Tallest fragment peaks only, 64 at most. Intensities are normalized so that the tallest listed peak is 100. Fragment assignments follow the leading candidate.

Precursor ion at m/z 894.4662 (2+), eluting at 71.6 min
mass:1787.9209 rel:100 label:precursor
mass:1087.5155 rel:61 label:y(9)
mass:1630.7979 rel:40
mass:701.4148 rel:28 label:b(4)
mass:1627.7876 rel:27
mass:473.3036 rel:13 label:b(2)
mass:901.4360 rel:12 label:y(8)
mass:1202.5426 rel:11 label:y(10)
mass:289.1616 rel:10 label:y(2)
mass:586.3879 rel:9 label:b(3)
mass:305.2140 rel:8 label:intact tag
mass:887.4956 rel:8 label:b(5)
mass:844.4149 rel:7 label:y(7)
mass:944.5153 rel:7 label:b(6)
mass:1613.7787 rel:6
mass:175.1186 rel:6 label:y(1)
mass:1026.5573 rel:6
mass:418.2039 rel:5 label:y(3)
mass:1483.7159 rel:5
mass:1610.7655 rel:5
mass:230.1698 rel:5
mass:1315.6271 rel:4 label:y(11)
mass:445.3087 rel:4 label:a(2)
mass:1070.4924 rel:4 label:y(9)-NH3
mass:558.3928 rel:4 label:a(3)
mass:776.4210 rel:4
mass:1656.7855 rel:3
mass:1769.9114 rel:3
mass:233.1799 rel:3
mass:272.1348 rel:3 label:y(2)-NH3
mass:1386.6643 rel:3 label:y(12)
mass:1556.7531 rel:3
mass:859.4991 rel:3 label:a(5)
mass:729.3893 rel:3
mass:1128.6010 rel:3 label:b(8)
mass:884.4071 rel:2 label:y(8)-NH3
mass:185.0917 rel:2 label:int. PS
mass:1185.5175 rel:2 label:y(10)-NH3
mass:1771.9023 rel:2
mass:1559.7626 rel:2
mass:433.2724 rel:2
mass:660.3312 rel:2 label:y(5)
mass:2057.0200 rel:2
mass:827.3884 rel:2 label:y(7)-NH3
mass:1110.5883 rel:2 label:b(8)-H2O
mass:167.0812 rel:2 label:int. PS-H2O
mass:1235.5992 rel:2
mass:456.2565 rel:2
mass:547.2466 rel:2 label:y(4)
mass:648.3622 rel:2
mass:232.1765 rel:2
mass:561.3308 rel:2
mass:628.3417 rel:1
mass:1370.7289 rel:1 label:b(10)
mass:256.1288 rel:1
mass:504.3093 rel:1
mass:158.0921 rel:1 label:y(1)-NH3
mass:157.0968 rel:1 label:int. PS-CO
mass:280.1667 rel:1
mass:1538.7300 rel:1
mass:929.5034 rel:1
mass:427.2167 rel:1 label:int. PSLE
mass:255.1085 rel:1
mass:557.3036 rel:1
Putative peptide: (+304.21)-PAIDWGPSLEENR, very strong, 99%
Modifications: a TMTpro tag on the N-terminus | Elemental formula: C73[13C]7H123N19[15N]2O25 | Calculated mass: 1786.9175 Da | Precursor mass error: +0.2 ppm | Explained intensity: 71% | Protein: Sodium-dependent proline transporter (Slc6a7, P28573) | Location: 575-587 | Organism: Rattus norvegicus | Stretches of unproven order: P7-S8

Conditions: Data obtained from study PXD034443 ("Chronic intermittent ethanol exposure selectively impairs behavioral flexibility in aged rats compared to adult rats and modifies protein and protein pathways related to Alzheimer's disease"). This sample is of Rattus norvegicus origin. Recorded for this sample: material: hippocampus; time: aged (70 weeks old at start); tmt mix: ethanol gavage and water gavage rats; fraction: 22. Protein cleavage by trypsin. The mass spectrometer used for acquisition was Q Exactive HF.